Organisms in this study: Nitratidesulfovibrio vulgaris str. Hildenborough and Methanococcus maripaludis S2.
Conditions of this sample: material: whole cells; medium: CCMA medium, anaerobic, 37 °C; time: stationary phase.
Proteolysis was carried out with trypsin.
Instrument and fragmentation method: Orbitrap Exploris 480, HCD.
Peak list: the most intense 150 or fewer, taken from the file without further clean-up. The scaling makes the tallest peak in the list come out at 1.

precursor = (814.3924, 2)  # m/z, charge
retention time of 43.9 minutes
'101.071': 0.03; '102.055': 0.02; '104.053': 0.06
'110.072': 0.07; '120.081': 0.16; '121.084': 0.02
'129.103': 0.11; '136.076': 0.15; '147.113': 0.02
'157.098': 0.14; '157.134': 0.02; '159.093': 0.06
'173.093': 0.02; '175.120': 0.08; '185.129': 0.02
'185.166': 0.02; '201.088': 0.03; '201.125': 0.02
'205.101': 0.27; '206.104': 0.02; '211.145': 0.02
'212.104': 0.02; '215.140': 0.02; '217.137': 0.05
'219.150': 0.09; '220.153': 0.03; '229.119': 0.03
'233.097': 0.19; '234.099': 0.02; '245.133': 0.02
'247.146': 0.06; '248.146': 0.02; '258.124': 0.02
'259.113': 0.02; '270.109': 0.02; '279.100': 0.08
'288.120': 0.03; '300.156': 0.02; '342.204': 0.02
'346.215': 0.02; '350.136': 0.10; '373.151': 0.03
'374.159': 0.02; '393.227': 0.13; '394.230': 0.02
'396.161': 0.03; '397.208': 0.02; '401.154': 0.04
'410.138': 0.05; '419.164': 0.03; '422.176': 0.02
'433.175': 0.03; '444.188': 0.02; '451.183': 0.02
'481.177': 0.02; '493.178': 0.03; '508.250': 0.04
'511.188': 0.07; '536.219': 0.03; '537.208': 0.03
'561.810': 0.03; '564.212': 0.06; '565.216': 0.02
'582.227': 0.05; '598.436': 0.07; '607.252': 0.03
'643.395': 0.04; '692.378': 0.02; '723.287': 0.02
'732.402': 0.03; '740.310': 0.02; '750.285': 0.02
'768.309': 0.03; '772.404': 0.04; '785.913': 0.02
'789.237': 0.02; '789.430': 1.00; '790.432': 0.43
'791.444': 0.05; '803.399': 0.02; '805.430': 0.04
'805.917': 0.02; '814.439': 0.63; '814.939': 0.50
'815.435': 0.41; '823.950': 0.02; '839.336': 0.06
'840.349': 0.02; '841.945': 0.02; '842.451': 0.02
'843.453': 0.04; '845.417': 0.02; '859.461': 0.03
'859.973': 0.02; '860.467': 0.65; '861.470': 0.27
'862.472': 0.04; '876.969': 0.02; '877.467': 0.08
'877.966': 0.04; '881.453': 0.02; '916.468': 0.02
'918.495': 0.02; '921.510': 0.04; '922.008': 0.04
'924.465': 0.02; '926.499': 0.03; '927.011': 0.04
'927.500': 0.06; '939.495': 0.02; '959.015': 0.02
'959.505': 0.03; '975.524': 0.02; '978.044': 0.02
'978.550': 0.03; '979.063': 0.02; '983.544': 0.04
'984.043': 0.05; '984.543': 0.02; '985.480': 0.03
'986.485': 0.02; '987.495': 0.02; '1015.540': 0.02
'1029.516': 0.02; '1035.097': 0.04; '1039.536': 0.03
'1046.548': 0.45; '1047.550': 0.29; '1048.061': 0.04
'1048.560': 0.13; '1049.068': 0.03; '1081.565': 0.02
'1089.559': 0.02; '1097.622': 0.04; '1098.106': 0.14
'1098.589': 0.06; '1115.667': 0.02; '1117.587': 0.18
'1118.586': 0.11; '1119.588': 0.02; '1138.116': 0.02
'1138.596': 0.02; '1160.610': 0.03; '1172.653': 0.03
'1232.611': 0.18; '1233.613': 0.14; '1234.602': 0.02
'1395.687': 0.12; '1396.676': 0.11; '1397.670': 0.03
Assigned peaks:
* 175.120 = y1 +R
* 393.227 = y3 +AF
* 508.250 = y4 +D
* 692.378 = y6 +AL
* 789.430 = y7 +P
* 860.467 = y8 +A
* 1046.548 = y9 +W
* 1117.587 = y10 +A
* 1232.611 = y11 +D
* 1395.687 = y12 +Y
* 233.097 = b2 +TM
* 396.161 = b3 +Y
* 511.188 = b4 +D
* 582.227 = b5 +A
* 768.309 = b6 +W
* 839.336 = b7 +A
* 772.404 = y7-NH3
* 842.451 = y8-H2O
* 1029.516 = y9-NH3
* 493.178 = b4-H2O
* 564.212 = b5-H2O
* 205.101 = a2
* 740.310 = a6
* 157.134 = int(AL-CO)
* 185.129 = int(AL)
* 201.125 = int(LD-CO)
* 229.119 = int(LD)
* 258.124 = int(AW)
* 279.100 = int(YD)
* 300.156 = int(ALD)
* 350.136 = int(YDA)
* 373.151 = int(DAW)
* 397.208 = int(PALD)
* 410.138 = int(MYD)
* 444.188 = int(DAWA)
* 481.177 = int(MYDA)
* 536.219 = int(YDAW)
* 104.053 = Imm-M
* 120.081 = Imm-F
* 136.076 = Imm-Y
* 159.093 = Imm-W
* 121.084 = Imm-F 13C
* 206.104 = a2 13C
* 234.099 = b2 13C
* 394.230 = y3 13C
* 565.216 = b5-H2O 13C
* 790.432 = y7 13C
* 861.470 = y8 13C
* 862.472 = y8 13C2
* 1047.550 = y9 13C
* 1048.560 = y9 13C2
* 1118.586 = y10 13C
* 1119.588 = y10 13C2
* 1233.613 = y11 13C
Leading candidate: TMYDAWAPALDAFR (0.99)
Calculated monoisotopic mass: 1626.7501 Da | Precursor error: +12.4 ppm | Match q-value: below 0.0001 | From protein: DAK2 domain protein (DVU_0980, Q72DE9) | Organism: Nitratidesulfovibrio vulgaris | Precursor neutral mass: 1626.770 Da